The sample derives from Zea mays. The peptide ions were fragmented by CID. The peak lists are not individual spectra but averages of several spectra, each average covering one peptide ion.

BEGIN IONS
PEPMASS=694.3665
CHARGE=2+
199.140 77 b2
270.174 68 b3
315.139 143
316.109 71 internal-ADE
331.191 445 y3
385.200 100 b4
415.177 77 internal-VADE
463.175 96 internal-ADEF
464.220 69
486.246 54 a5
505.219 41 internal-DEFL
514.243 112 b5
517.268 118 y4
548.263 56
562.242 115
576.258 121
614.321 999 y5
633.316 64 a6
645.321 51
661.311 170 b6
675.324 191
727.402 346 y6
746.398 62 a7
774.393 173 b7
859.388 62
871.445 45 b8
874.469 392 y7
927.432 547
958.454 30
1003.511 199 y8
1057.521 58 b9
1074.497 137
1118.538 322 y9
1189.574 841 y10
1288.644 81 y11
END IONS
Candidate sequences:
  VVADEFLPWPSK - almost certain
Modifications: none
Formula: C67H98N14O18
Intensity explained: 77%